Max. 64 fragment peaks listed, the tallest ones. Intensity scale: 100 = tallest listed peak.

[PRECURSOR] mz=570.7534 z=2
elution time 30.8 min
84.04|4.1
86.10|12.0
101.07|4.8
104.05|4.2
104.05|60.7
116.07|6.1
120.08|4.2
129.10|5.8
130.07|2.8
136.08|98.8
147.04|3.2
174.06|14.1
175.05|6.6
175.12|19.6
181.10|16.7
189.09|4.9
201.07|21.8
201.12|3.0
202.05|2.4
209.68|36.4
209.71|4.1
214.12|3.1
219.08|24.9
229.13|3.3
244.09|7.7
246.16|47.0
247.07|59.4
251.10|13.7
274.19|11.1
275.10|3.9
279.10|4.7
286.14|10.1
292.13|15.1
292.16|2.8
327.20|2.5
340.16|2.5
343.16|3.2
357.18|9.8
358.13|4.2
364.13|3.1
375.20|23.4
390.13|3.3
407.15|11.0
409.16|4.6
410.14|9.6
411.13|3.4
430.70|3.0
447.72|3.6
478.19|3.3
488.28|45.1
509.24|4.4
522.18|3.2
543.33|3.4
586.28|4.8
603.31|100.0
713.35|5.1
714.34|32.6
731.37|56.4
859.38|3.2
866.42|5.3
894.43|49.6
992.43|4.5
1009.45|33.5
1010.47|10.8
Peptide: MDYQDIEAR, 99%
Modifications: none
Chemical formula: C47H73N13O18S
Precursor mass error: +0.5 ppm
Explained intensity: 77%
Precursor neutral mass: 1139.492 Da
Order not shown by the fragments: none
Fragment annotation: 175.12 (y1), 246.16 (y2), 375.20 (y3), 488.28 (y4), 603.31 (y5), 731.37 (y6), 894.43 (y7), 447.72 (y7 2+), 1009.45 (y8), 247.07 (b2), 410.14 (b3), 229.13 (y2-NH3), 586.28 (y5-NH3), 713.35 (y6-H2O), 714.34 (y6-NH3), 357.18 (y6-H2O 2+), 992.43 (y8-NH3), 219.08 (a2), 244.09 (int. QD), 251.10 (int. DY-CO), 279.10 (int. DY), 292.13 (int. YQ), 407.15 (int. DYQ), 522.18 (int. DYQD), 84.04 (imm(E-H2O)), 86.10 (imm(L/I)), 101.07 (imm(Q)), 104.05 (imm(M)), 136.08 (imm(Y))

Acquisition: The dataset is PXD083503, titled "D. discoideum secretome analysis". The biological source of the sample is Dictyostelium discoideum. The study asks which proteins starved Dictyostelium discoideum amoebae secrete, to list candidate bacteriolytic effectors acting against Pseudomonas aeruginosa. Secreted proteins from a cell-free supernatant of starved cells were identified by LC-MS/MS in a single run. Cells starved 6 h at 50 million cells/mL in phosphate buffer-sorbitol with CaCl2; supernatant cleared by successive centrifugations and 0.22 µm filtration; proteins identified by ESI-LC-MS/MS on a Q Exactive. The sample: material: culture supernatant (secretome); treatment: starvation; time: 6 h; medium: phosphate buffer-sorbitol with 100 µM CaCl2. The proteins were cleaved with trypsin. The instrument was Q Exactive.